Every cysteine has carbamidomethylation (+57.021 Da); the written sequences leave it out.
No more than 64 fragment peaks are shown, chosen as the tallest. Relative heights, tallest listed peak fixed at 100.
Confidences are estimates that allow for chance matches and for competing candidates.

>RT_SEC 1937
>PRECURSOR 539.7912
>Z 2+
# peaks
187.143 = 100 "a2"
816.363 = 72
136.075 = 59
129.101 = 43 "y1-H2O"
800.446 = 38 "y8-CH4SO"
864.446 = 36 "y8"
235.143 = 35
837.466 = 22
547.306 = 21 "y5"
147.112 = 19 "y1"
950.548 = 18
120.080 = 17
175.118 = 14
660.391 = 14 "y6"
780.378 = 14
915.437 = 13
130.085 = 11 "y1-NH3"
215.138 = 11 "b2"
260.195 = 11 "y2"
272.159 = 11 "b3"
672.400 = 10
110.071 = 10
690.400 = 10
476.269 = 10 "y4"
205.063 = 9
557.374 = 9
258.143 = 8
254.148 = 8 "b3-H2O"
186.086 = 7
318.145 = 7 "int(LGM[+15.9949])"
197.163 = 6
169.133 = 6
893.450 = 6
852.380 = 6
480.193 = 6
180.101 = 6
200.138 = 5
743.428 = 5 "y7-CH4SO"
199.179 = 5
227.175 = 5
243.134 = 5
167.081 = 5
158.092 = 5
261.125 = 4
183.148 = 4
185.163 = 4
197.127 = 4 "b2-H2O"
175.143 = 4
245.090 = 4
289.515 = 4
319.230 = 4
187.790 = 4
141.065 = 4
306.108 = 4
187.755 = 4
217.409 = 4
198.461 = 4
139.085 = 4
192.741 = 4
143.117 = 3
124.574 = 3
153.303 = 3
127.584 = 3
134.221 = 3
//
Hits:
1. TLGM[+15.9949]IASEIK, 0.99
Molecular formula: C46H83N11O16S
Error: -5.7 ppm
Intensity explained: 43%
Bonds covered: 7 of 9
From protein: Methionine aminopeptidase (map, A5FJ24)
Observed mass: 1077.568 Da
Stretches of unproven order: T1-L2, S7-E8

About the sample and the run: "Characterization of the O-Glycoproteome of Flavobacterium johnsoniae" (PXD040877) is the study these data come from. The analysed material came from Flavobacterium johnsoniae UW101. Sample details: strain: UW101; material: soluble fraction; extract: SDS-PAGE gel bands, trypsin digest. Peptides were generated by digestion with trypsin. Analysis was carried out on Orbitrap Fusion Lumos.